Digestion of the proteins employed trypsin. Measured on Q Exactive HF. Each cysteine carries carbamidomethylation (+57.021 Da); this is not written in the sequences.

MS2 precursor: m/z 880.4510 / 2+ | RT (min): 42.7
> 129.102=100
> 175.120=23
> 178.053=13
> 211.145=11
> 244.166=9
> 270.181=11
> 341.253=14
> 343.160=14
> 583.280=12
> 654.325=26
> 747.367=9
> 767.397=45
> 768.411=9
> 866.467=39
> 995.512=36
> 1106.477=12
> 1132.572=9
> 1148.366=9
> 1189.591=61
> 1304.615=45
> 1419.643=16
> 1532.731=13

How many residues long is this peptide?
16 residues.

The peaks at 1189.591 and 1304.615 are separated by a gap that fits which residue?
Observed 115.024, residue mass 115.027, matched to asparagine (N) with deamidation.

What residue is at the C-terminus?
Arginine (R).

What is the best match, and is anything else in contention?
VKLDN[+0.9840]GHEVIAYTSGR - 98%

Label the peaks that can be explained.
175.120 = y1+, 211.145 = b2-NH3+, 341.253 = b3+, 583.280 = y5+, 654.325 = y6+, 747.367 = b7-H2O+, 767.397 = y7+, 866.467 = y8+, 995.512 = y9+, 1132.572 = y10+, 1189.591 = y11+, 1304.615 = y12+, 1419.643 = y13+, 1532.731 = y14+

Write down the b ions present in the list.
b3.

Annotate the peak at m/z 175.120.
m/z 175.120, ion y1+, the last residue (R), charge 1+.

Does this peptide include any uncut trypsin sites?
1, namely after K2.